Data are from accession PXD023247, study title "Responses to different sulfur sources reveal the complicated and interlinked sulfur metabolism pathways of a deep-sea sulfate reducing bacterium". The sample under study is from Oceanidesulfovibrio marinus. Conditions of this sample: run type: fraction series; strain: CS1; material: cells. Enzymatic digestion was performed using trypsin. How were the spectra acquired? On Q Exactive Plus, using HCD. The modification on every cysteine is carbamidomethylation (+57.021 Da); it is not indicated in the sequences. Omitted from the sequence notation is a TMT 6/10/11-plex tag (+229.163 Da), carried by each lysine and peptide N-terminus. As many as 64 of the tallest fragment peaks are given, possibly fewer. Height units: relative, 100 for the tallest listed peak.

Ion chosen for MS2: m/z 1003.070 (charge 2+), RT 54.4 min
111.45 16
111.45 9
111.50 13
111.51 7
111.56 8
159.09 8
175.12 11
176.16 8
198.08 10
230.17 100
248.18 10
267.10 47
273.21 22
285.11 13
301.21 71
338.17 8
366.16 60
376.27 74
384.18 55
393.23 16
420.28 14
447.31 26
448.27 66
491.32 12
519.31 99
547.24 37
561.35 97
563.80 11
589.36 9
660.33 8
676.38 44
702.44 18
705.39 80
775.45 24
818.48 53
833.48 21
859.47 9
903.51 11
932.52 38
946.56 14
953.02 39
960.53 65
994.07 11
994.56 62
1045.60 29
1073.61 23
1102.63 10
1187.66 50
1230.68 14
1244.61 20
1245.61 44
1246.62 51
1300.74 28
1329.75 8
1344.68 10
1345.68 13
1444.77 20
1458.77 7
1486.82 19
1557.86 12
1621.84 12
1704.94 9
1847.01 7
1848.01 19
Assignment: AFAWLNLGQVDNAK - high, 99%
Modifications: only the fixed ones
Calculated mass: 2004.1198 Da
Intensity explained: 65%
Observed mass: 2004.125 Da
Peak assignments: y(1) 376.27 | y(2) 447.31 | y(3) 561.35 | y(4) 676.38 | y(5) 775.45 | y(6) 903.51 | y(7) 960.53 | y(8) 1073.61 | y(9) 1187.66 | y(10) 1300.74 | y(11) 1486.82 | y(12) 1557.86 | y(13) 1704.94 | b(1) 301.21 | b(2) 448.27 | b(3) 519.31 | b(4) 705.39 | b(5) 818.48 | b(6) 932.52 | b(7) 1045.60 | b(8) 1102.63 | b(9) 1230.68 | b(10) 1329.75 | b(11) 1444.77 | a(1) 273.21 | a(2) 420.28 | a(3) 491.32 | precursor-H2O++ 994.07 | precursor-NH3++ 994.56 | imm(W) 159.09 | tag ion 230.17